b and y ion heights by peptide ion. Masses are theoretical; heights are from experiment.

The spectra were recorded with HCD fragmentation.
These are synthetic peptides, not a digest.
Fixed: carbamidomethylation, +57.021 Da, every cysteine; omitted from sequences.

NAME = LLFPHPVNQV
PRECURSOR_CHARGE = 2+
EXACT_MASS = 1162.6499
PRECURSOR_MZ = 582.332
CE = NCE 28
m/z | abundance | ion
118.086 | 82 | y1+
227.175 | 1000 | b2+
246.145 | 57 | y2+
360.188 | 50 | y3+
374.244 | 90 | b3+
459.256 | 16 | y4+
469.248 | 63 | y8++
523.793 | 54 | b9++
525.790 | 14 | y9++
556.309 | 386 | y5+
608.355 | 93 | b5+
693.368 | 248 | y6+
705.408 | 14 | b6+
790.421 | 660 | y7+
804.477 | 104 | b7+
918.520 | 247 | b8+
937.489 | 924 | y8+
1046.578 | 147 | b9+
1050.573 | 145 | y9+
END

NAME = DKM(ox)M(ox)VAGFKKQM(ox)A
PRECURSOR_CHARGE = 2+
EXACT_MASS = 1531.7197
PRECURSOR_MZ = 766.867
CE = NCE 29
m/z | abundance | ion
237.090 | 332 | y2+
244.129 | 281 | b2+
365.149 | 242 | y3+
391.165 | 215 | b3+
493.244 | 428 | y4+
621.339 | 334 | y5+
637.268 | 290 | b5+
645.306 | 640 | y11++
648.826 | 324 | b11++
708.305 | 203 | b6+
709.354 | 474 | y12++
722.343 | 286 | b12++
825.429 | 586 | y7+
896.466 | 1000 | y8+
1168.585 | 198 | b10+
END

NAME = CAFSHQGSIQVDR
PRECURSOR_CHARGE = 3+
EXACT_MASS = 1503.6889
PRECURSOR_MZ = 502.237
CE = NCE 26
m/z | abundance | ion
175.119 | 158 | y1+
232.075 | 318 | b2+
259.140 | 28 | y4++
290.146 | 100 | y2+
302.121 | 43 | b5++
315.682 | 50 | y5++
359.198 | 8 | y6++
366.150 | 96 | b6++
379.143 | 77 | b3+
389.214 | 280 | y3+
394.661 | 63 | b7++
438.177 | 86 | b8++
451.738 | 39 | y8++
466.175 | 9 | b4+
494.719 | 9 | b9++
517.273 | 548 | y4+
520.268 | 307 | y9++
558.748 | 12 | b10++
563.784 | 306 | y10++
603.234 | 80 | b5+
630.357 | 135 | y5+
637.318 | 1000 | y11++
672.836 | 371 | y12++
717.389 | 109 | y6+
774.410 | 428 | y7+
788.314 | 15 | b7+
875.346 | 107 | b8+
902.469 | 195 | y8+
988.431 | 34 | b9+
END

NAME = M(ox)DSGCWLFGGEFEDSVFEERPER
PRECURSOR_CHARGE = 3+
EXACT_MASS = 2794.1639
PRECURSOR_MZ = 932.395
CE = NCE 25
m/z | abundance | ion
175.119 | 85 | y1+
263.070 | 353 | b2+
350.102 | 148 | b3+
567.154 | 87 | b5+
574.788 | 135 | y9++
770.357 | 123 | y12++
891.900 | 688 | y15++
965.434 | 1000 | y16++
1021.976 | 582 | y17++
1115.016 | 323 | y18++
1195.031 | 127 | y19++
1223.542 | 118 | y20++
1267.058 | 134 | y21++
END

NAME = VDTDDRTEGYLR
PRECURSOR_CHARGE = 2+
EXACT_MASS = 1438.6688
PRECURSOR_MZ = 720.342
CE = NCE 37
m/z | abundance | ion
175.119 | 865 | y1+
215.103 | 135 | b2+
288.203 | 58 | y2+
447.743 | 592 | y7++
505.257 | 1000 | y8++
508.288 | 264 | y4+
562.770 | 47 | y9++
613.294 | 746 | y10++
637.330 | 100 | y5+
670.807 | 50 | y11++
702.305 | 40 | b6+
738.378 | 263 | y6+
932.396 | 78 | b8+
989.417 | 114 | b9+
1152.480 | 131 | b10+
1265.564 | 34 | b11+
END

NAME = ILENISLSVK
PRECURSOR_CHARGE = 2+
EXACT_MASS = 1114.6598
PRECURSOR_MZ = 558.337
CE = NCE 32
m/z | abundance | ion
147.113 | 73 | y1+
227.175 | 393 | b2+
246.181 | 47 | y2+
333.213 | 190 | y3+
356.218 | 41 | b3+
446.297 | 88 | y4+
470.261 | 50 | b4+
501.795 | 19 | y9++
533.329 | 332 | y5+
583.345 | 17 | b5+
646.413 | 122 | y6+
670.377 | 9 | b6+
760.456 | 343 | y7+
889.499 | 1000 | y8+
1002.583 | 342 | y9+
END

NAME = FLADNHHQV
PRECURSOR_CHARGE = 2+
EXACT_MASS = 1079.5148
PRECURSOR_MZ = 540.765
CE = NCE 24
m/z | abundance | ion
246.145 | 80 | y2+
261.160 | 427 | b2+
332.197 | 69 | b3+
375.170 | 26 | y6++
383.204 | 69 | y3+
410.688 | 481 | y7++
418.196 | 19 | b7++
447.224 | 53 | b4+
467.230 | 253 | y8++
482.225 | 324 | b8++
520.263 | 41 | y4+
561.267 | 19 | b5+
634.306 | 103 | y5+
698.326 | 35 | b6+
749.333 | 177 | y6+
820.370 | 1000 | y7+
835.385 | 145 | b7+
933.454 | 57 | y8+
END

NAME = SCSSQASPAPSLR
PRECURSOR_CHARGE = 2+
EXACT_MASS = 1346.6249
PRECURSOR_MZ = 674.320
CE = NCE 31
m/z | abundance | ion
175.119 | 237 | y1+
248.070 | 441 | b2+
288.203 | 103 | y2+
335.102 | 142 | b3+
472.288 | 310 | y4+
543.325 | 38 | y5+
550.193 | 43 | b5+
621.230 | 95 | b6+
640.378 | 1000 | y6+
727.410 | 727 | y7+
798.447 | 610 | y8+
926.505 | 193 | y9+
1013.537 | 200 | y10+
1100.569 | 389 | y11+
END

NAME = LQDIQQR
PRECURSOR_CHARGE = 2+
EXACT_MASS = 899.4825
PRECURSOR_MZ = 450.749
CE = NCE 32
m/z | abundance | ion
175.119 | 86 | y1+
242.150 | 163 | b2+
272.664 | 9 | y4++
303.178 | 81 | y2+
357.177 | 97 | b3+
394.206 | 16 | y6++
431.236 | 155 | y3+
470.261 | 2 | b4+
544.320 | 250 | y4+
598.320 | 4 | b5+
659.347 | 1000 | y5+
787.406 | 215 | y6+
END

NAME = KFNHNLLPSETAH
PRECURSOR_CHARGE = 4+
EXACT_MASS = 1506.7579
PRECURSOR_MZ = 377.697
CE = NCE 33
m/z | abundance | ion
156.077 | 1000 | y1+
164.584 | 7 | y3++
227.114 | 120 | y2+
264.140 | 39 | b4++
276.171 | 5 | b2+
321.161 | 282 | b5++
328.162 | 98 | y3+
377.703 | 194 | b6++
390.214 | 11 | b3+
434.245 | 51 | b7++
457.204 | 34 | y4+
482.772 | 2 | b8++
527.273 | 79 | b4+
544.236 | 33 | y5+
641.315 | 51 | b5+
754.399 | 37 | b6+
867.484 | 11 | b7+
END